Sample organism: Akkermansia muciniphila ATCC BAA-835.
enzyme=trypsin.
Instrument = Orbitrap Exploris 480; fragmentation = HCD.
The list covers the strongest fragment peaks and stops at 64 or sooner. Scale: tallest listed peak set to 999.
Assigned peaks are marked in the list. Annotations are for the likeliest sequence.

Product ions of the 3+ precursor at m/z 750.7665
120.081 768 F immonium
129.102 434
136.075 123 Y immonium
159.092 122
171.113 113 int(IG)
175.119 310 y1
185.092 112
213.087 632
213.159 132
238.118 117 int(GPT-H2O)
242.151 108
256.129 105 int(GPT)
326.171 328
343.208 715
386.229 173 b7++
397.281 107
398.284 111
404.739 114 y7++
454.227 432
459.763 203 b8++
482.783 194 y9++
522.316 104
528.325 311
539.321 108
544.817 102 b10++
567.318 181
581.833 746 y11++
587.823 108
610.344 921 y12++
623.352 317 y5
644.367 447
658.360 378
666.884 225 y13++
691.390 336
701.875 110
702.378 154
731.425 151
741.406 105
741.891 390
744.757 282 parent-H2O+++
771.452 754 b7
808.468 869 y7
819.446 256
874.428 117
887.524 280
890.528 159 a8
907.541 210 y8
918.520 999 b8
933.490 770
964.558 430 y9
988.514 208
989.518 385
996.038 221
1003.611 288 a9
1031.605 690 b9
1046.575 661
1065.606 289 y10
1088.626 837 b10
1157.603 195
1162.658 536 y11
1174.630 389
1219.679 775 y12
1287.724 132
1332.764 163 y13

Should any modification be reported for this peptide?
Modifications to report: none.

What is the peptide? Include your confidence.
  RPIGSFLFLGPTGVGKTYLAR | 0.99